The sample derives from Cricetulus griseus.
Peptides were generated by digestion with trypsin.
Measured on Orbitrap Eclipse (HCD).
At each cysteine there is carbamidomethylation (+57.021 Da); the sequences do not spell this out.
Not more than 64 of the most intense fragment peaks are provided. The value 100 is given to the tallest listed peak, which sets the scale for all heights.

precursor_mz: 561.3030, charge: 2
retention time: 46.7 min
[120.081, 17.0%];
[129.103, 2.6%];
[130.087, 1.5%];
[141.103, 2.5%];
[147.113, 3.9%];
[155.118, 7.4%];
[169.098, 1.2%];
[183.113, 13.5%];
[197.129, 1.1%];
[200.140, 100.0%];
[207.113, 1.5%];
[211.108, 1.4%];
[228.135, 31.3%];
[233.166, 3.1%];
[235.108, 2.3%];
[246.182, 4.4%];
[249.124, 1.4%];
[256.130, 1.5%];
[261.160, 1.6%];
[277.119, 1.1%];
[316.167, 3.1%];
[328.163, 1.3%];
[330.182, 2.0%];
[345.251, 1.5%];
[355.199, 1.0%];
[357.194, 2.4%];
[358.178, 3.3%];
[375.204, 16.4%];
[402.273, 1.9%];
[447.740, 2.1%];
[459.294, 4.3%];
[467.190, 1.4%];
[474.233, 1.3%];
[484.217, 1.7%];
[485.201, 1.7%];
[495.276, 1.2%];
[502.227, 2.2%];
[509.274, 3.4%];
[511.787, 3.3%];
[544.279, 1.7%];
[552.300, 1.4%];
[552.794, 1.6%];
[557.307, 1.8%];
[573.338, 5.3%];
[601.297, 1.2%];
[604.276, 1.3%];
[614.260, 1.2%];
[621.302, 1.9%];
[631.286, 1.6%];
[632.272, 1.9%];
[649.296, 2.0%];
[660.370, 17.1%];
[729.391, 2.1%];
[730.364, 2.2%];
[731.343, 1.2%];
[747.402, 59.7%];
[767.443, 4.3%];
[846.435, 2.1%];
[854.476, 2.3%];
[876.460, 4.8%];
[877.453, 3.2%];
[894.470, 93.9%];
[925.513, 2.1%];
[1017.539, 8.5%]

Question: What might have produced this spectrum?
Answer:
  NLFSSNGGVVK - 99%

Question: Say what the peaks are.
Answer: imm F 120.081; y1-H2O 129.103; y1-NH3 130.087; y1 147.113; a2 200.140; internal FS-CO 207.113; b2-NH3 211.108; b2 228.135; internal LF-CO 233.166; internal FS 235.108; y2 246.182; internal LF 261.160; internal NGGV 328.163; y3 345.251; b3-H2O 357.194; b3-NH3 358.178; b3 375.204; y4 402.273; y9²⁺ 447.740; y5 459.294; y10-H2O²⁺ 495.276; p-H2O²⁺ 552.300; p-NH3²⁺ 552.794; y6 573.338; y7 660.370; y8-H2O 729.391; y8 747.402; y9-H2O 876.460; y9-NH3 877.453; y9 894.470

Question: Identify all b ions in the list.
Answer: b2 and b3.

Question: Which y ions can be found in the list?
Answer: y1, y2, y3, y4, y5, y6, y7, y8 and y9.

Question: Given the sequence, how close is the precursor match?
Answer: theoretical_mz=561.3011; error=+3.4 ppm.

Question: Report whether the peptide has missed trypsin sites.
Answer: No missed sites.